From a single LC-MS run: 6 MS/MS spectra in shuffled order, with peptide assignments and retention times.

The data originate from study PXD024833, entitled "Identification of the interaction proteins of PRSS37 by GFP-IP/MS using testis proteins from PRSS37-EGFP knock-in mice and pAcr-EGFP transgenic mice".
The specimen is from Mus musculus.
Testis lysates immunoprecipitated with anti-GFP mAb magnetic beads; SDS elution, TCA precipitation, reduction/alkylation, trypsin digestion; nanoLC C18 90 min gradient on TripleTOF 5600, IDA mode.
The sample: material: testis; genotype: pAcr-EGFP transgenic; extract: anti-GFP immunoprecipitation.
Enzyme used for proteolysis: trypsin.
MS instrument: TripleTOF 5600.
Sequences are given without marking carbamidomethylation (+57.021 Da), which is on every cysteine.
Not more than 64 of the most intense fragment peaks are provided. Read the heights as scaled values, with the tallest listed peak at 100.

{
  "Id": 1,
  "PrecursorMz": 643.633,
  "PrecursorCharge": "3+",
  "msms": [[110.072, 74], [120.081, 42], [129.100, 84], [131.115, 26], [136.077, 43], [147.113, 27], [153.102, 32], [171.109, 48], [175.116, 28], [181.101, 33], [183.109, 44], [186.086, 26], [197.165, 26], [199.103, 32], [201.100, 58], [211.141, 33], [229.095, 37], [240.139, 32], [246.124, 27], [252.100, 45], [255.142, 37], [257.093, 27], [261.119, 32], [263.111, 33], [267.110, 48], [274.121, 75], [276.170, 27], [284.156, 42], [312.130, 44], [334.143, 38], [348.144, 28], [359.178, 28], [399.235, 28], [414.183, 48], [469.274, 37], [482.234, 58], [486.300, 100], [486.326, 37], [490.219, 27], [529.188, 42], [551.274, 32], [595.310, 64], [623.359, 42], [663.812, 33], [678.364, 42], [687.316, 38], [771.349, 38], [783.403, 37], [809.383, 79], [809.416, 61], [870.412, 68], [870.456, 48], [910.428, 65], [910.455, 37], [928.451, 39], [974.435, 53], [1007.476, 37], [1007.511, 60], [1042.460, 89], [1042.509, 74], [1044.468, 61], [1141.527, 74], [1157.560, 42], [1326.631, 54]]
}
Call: ICTPMGQVGDSCHPLTR
Assignment confidence: 99%
Runners-up: -
What each peak is:
110.072  Imm-H
175.116  y1
246.124  a2
274.121  b2
276.170  y2
469.274  y4-NH3
486.300  y4
623.359  y5
663.812  y12++
783.403  y6
870.412  y7
1042.460  y9
1141.527  y10
1326.631  y12
RT: 39.1 min

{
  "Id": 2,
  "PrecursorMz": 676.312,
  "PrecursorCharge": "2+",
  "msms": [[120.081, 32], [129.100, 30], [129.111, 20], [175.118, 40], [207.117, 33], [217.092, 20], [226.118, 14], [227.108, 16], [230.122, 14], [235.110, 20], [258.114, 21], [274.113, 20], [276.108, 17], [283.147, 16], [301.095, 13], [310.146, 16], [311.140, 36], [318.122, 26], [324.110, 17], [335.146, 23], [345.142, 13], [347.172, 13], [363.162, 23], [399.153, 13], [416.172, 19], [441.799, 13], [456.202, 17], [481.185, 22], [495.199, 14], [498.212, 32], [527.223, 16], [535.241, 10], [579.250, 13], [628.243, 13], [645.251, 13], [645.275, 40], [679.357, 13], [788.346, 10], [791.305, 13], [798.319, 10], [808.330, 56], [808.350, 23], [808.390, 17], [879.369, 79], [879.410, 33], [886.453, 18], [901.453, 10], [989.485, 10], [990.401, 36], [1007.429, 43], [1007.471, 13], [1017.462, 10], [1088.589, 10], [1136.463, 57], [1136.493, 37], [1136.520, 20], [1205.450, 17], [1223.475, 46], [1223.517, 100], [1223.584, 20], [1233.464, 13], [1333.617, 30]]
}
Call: KSEQAYFYCR
Assignment confidence: 99%
Runners-up: -
What each peak is:
120.081  Imm-F
175.118  y1
318.122  y2-NH3
335.146  y2
363.162  internal-QAY
416.172  internal-SEQA
456.202  b4-NH3
481.185  y3-NH3
498.212  y3
628.243  y4-NH3
645.275  y4
791.305  y5-NH3
808.350  y5
879.369  y6
990.401  y7-NH3
1007.429  y7
1017.462  b8
1136.493  y8
1223.517  y9
RT: 25.0 min

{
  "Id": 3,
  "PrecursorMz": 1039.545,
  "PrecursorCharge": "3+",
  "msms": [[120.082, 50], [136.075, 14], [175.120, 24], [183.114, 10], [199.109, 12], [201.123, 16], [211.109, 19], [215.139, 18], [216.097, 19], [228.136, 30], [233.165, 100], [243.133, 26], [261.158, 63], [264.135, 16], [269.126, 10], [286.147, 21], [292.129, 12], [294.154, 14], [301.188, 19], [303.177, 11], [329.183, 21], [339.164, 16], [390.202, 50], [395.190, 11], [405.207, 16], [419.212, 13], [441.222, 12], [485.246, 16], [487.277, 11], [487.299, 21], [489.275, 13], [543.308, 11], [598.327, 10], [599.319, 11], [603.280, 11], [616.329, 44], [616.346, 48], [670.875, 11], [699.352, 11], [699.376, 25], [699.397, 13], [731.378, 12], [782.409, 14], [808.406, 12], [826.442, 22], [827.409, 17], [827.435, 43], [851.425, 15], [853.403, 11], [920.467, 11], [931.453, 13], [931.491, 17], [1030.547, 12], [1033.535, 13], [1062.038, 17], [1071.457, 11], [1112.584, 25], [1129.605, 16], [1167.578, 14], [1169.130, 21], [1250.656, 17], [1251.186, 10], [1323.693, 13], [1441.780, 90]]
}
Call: FLEVQYLTGGLIEPDTPGRVSLDEALQR
Assignment confidence: 99%
Runners-up: -
What each peak is:
120.082  Imm-F
136.075  Imm-Y
175.120  y1
183.114  internal-SL-H2O
199.109  internal-TP
201.123  internal-SL
215.139  internal-LT
216.097  internal-TGG
228.136  internal-VQ
233.165  a2
243.133  internal-LE
261.158  b2
264.135  internal-QY-CO
286.147  y2-NH3
292.129  internal-QY
303.177  y2
329.183  internal-LTGG
390.202  b3
487.299  y4
489.275  b4
598.327  y5-H2O
599.319  b5-H2O
616.346  y5
670.875  y12++
731.378  y6
826.442  y7-H2O
827.435  y15++
931.491  y8
1030.547  y9
1033.535  y19++
1062.038  y20++
1112.584  y21++
1169.130  y22++
1250.656  y23++
1323.693  y12-NH3
1441.780  y13
RT: 66.4 min

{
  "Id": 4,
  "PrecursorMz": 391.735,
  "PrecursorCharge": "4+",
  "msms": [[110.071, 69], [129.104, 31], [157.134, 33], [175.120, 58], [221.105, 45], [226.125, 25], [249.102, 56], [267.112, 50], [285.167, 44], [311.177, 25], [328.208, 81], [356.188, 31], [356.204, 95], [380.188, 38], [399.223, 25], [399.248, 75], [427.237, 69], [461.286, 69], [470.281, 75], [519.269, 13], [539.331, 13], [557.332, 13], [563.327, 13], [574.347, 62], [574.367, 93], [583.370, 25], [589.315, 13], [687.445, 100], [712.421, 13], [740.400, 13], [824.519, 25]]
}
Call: RAGAAALEHLLASKR
Assignment confidence: 99%
Runners-up: -
What each peak is:
110.071  Imm-H
175.120  y1
285.167  b3
328.208  a4
356.204  b4
399.248  a5
427.237  b5
461.286  y4
557.332  y5-NH3
574.367  y5
687.445  y6
740.400  b8
824.519  y7
RT: 38.5 min

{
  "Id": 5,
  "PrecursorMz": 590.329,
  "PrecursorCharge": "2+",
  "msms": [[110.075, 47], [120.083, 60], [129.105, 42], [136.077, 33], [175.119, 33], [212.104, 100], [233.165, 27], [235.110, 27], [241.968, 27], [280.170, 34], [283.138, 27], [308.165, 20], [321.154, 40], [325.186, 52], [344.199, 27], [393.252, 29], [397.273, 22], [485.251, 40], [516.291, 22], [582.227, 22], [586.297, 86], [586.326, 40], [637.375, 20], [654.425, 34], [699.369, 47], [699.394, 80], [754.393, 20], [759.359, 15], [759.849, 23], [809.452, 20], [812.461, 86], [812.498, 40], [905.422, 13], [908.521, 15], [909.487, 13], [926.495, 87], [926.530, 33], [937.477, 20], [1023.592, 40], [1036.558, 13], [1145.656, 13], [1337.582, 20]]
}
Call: GVPNLLTFYR
Assignment confidence: 99%
Runners-up: -
What each peak is:
120.083  Imm-F
136.077  Imm-Y
175.119  y1
321.154  y2-NH3
325.186  internal-PNL
485.251  y3
586.297  y4
699.394  y5
812.461  y6
909.487  y7-NH3
926.495  y7
RT: 62.4 min

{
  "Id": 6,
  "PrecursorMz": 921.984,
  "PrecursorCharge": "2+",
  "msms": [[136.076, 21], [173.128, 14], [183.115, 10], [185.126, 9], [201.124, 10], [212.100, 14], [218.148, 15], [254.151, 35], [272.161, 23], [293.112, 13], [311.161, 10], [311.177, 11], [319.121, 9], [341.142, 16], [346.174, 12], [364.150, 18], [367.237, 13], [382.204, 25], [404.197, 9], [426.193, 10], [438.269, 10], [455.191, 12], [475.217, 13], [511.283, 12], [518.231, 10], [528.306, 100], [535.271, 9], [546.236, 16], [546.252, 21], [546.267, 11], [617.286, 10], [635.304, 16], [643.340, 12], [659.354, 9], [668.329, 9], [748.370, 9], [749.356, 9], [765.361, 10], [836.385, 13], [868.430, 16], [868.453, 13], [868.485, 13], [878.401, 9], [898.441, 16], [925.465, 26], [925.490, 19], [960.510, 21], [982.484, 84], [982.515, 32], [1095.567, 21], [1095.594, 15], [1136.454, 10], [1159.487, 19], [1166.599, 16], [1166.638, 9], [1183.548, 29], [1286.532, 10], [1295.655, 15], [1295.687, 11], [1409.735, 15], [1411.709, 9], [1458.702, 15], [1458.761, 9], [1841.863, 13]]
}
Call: ALSIYEALGGPQDPNVAK
Assignment confidence: 99%
Runners-up: -
What each peak is:
136.076  Imm-Y
185.126  b2
201.124  y2-NH3
212.100  internal-PN
218.148  y2
254.151  b3-H2O
272.161  b3
293.112  internal-YE
341.142  internal-PQD
367.237  b4-H2O
382.204  internal-PNVA
426.193  internal-DPNV
511.283  y5-NH3
528.306  y5
643.340  y6
748.370  b7
868.453  y8
925.465  y9
982.484  y10
1095.567  y11
1166.599  y12
1295.655  y13
1458.702  y14
RT: 55.3 min